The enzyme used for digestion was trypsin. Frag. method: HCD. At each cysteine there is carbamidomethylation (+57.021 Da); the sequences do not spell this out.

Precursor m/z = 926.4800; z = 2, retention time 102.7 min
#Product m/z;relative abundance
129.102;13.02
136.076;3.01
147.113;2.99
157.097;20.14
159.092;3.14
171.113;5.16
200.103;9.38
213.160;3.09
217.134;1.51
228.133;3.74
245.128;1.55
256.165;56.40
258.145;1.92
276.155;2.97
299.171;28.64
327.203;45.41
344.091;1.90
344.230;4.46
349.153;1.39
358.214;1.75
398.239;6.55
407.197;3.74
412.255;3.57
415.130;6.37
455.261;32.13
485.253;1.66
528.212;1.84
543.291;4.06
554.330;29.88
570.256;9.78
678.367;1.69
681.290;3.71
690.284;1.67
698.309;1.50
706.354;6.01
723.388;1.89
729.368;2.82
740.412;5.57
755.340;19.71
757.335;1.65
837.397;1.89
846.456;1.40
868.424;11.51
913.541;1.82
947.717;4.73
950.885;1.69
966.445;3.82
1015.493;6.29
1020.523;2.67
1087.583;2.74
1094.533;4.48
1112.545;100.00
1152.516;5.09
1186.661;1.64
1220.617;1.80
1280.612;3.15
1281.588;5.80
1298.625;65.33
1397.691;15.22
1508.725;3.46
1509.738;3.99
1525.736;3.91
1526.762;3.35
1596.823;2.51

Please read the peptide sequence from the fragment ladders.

Charge 2+ and m/z 926.4800 put the neutral mass of the precursor at 1850.945 Da.

With water plus a proton (19.018) as the starting point, the y ladder from the C-terminus reads:
y1 147.113: +128.095 = K
y2 276.155: +129.042 = E
y3 407.197: +131.042 = M
y4 570.256: +163.059 = Y
y6 755.340: +185.084 = a gap that fits A + N, or G + Q (order open)
y7 868.424: +113.084 = L/I
y8 1015.493: +147.069 = F
y9 1112.545: +97.052 = P
y10 1298.625: +186.080 = W
y11 1397.691: +99.066 = V
What remains between the final y ion and the whole peptide (MH+)? 454.26 = a gap (residues unknown)

The b ions, taken from the N-terminus, build up from a proton (1.007):
b? 157.097: +156.090 = a gap that fits R, or G + V (order open)
b? 256.165: +99.068 = V
b? 327.203: +71.038 = A
b? 455.261: +128.058 = Q
b? 554.330: +99.069 = V
b? 740.412: +186.082 = W

Reading, N- to C-terminus: [156.090 Da]VAQVWPFL[185.084 Da]YMEK (unresolved stretches are given as masses). Mass does not tell L from I, so L stands for either.

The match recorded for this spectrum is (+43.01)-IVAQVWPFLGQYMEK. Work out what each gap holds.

156.090 = (+43.01)-I (calculated 156.090)
185.084 = GQ (calculated 185.080)
Total: 1850.939 Da calculated, 1850.945 Da from the precursor.

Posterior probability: 0.99
Interpreted peaks:
| m/z | ion |
|---|---|
| 1112.545 | y9 |
| 1298.625 | y10 |
| 256.165 | b2 |
| 327.203 | b3 |
| 455.261 | b4 |
| 554.330 | b5 |
| 299.171 | int. VAQ |
| 157.097 | b1 |
| 755.340 | y6 |
| 1397.691 | y11 |
| 129.102 | a1 |
| 868.424 | y7 |
| 570.256 | y4 |
| 200.103 | int. AQ |
| 398.239 | int. VAQV |
| 1015.493 | y8 |
| 706.354 | int. PFLGQY |
| 1281.588 | y10-NH3 |
| 740.412 | b6 |
| 171.113 | int. VA |
| 1094.533 | y9-H2O |
| 543.291 | int. PFLGQ |
| 1509.738 | y12-NH3 isotope |
| 228.133 | int. QV |
| 407.197 | y3 |
| 681.290 | y5-NH3 |
| 1508.725 | y12-NH3 |
| 1280.612 | y10-H2O |
| 159.092 | imm W |
| 136.076 | imm Y |
| 147.113 | y1 |
| 276.155 | y2 |
| 258.145 | y2-H2O |
| 723.388 | b6-NH3 |
| 358.214 | int. PFL |
| 485.253 | int. AQVW |
| 245.128 | int. PF |
| 217.134 | int. PF-CO |
| 349.153 | int. GQY |